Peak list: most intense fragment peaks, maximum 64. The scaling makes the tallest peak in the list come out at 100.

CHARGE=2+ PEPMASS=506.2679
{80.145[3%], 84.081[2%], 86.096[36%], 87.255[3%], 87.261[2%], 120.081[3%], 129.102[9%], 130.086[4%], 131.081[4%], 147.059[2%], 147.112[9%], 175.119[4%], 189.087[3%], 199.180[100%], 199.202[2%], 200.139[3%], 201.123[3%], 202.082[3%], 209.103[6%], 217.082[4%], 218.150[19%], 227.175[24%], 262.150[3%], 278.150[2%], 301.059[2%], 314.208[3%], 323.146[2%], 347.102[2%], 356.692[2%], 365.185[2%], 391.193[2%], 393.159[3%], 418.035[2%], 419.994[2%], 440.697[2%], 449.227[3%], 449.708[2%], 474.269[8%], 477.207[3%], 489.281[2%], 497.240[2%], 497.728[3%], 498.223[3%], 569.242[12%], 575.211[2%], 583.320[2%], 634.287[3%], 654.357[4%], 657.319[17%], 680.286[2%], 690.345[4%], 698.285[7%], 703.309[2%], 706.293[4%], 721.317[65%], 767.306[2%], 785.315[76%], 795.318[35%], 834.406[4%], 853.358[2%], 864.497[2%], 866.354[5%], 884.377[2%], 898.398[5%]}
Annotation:
84.081 → K-17 immonium
86.096 → L/I immonium
129.102 → y1-18
130.086 → y1-17
147.112 → y1
474.269 → parent-64^2
583.320 → y5
654.357 → y6
864.497 → y8
Best match: M[Oxidation]PIAHGIEK
Confidence: fairly high, 90%
Modifications: oxidation on M1
Cleavages seen: 4 of 8
Precursor neutral mass: 1010.521 Da

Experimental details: Sample conditions: organism: Saccharomyces cerevisiae. Peptides were produced with trypsin as the protease. The fragments were produced by HCD.